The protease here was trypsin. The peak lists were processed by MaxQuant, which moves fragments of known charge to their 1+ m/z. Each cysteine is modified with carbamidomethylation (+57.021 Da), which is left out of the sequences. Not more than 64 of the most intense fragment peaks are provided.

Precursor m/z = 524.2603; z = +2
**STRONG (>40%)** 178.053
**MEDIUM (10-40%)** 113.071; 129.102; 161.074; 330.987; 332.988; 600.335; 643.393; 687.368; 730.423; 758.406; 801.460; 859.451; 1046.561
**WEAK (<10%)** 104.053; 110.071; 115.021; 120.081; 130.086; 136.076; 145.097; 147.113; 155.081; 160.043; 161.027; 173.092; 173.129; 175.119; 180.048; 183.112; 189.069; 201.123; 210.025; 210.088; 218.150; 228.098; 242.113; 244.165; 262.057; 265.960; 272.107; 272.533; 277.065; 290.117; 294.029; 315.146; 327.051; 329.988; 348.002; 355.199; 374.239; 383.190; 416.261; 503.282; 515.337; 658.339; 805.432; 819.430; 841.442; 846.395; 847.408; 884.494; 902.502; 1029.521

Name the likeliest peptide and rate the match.
GMTASPEGVAK, high

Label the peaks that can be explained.
104.053 imm M, 129.102 y1-H2O, 130.086 y1-NH3, 147.113 y1, 161.074 a2, 189.069 b2, 201.123 y2-NH3, 218.150 y2, 272.107 b3-H2O, 290.117 b3, 374.239 y4, 383.190 internal-PEGV, 503.282 y5, 600.335 y6, 687.368 y7, 758.406 y8, 841.442 y9-H2O, 859.451 y9

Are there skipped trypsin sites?
None.

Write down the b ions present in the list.
b2 and b3.

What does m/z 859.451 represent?
m/z 859.451 is y9: the last 9 residues (TASPEGVAK), charge 1+.

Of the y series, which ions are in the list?
y1, y2, y4, y5, y6, y7, y8 and y9.